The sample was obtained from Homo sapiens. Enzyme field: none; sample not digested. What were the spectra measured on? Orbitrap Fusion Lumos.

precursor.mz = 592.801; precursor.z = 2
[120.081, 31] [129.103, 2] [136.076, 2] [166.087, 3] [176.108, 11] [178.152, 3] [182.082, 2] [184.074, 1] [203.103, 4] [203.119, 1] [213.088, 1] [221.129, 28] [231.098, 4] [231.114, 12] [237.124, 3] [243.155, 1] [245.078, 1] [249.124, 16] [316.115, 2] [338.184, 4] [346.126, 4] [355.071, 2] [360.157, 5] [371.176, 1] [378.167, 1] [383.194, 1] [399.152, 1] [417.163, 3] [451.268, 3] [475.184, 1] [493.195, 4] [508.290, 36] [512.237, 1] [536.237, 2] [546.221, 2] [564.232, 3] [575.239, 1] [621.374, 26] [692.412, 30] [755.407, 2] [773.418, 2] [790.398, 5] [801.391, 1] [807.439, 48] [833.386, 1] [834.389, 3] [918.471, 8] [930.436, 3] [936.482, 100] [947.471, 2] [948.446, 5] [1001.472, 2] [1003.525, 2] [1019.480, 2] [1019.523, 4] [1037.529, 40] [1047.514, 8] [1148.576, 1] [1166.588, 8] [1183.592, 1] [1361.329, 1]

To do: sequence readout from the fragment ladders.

For precursor m/z 592.801 and charge 2+: neutral mass 1183.587 Da.

For the y series, read from the C-terminus and start from water plus a proton (19.018):
y1 182.082: +163.064 = Y
y2 338.184: +156.102 = R
y3 451.268: +113.084 = L/I
y4 508.290: +57.022 = G
y5 621.374: +113.084 = L/I
y6 692.412: +71.038 = A
y7 807.439: +115.027 = D
y8 936.482: +129.043 = E
y9 1037.529: +101.047 = T
From the final y ion to the whole peptide (MH+): 147.07 = F

From the N-terminus, the b series, with one proton (1.007) as its origin:
b2 249.124: +248.117 = a gap that may be F + T (this step gives no order)
b3 378.167: +129.043 = E
b4 493.195: +115.028 = D
b5 564.232: +71.037 = A
b ion 1003.525: +439.293 = a gap, left open
Remainder from the last b ion to MH+ minus water: 163.06 = Y

The peptide that matches is FTEDALGLRY, with a calculated mass of 1183.587 Da. Note that the steps do not separate L from I.

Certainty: confident
Peak identities: 936.482 y8, 807.439 y7, 1037.529 y9, 508.290 y4, 120.081 Imm-F, 692.412 y6, 221.129 a2, 621.374 y5, 249.124 b2, 231.114 b2-H2O, 918.471 y8-H2O, 360.157 b3-H2O, 338.184 y2, 346.126 internal-TED, 1019.523 y9-H2O, 493.195 b4, 203.103 internal-TE-CO, 231.098 internal-TE, 451.268 y3, 417.163 internal-TEDA, 564.232 b5, 536.237 a5, 182.082 y1, 546.221 b5-H2O, 1003.525 b9, 316.115 internal-EDA, 136.076 Imm-Y, 245.078 internal-ED, 475.184 b4-H2O, 213.088 internal-TE-H2O, 378.167 b3